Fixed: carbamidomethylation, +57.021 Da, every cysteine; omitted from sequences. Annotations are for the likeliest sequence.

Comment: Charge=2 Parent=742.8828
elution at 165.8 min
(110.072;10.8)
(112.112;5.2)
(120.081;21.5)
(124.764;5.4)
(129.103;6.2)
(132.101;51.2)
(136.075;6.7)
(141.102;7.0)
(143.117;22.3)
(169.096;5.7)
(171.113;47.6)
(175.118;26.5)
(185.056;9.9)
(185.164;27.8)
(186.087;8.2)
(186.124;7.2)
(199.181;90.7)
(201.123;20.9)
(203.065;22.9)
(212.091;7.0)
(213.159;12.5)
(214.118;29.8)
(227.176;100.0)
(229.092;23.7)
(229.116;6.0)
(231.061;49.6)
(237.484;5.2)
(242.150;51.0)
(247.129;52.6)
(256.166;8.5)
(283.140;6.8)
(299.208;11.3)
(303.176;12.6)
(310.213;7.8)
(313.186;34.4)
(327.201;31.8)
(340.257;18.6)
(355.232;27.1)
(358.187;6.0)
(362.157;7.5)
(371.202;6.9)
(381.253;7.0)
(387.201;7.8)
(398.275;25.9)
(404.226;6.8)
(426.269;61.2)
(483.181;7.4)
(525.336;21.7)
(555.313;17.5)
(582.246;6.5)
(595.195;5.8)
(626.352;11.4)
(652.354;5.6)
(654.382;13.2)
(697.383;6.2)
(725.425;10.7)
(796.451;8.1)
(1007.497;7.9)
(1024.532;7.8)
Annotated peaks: y(1) +L (132.101), y(2) +D (247.129), y(3) +D (362.157), b(2) +VA (171.113), b(3) +A (242.150), b(4) +A (313.186), b(5) +L (426.269), b(6) +V (525.336), b(7) +E (654.382), b(8) +A (725.425), b(9) +A (796.451), b(11) +NN (1024.532), y(2)-H2O (229.116), b(11)-NH3 (1007.497), a(2) (143.117), a(5) (398.275), int(AAA) (214.118), int(AAL) (256.166), int(AAAL) (327.201), int(AALV) (355.232)
Candidate sequences:
#1 VAAALVEAANNVDDL | 99%
Formula: C63H105N17O24
Precursor mass error: -0.5 ppm
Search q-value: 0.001
Termini: one end was not made by the enzyme

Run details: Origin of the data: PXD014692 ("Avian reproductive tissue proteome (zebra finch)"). Sample origin: Taeniopygia guttata. The peptides come from proteins digested with trypsin. Instrument: Q Exactive; fragmentation: HCD.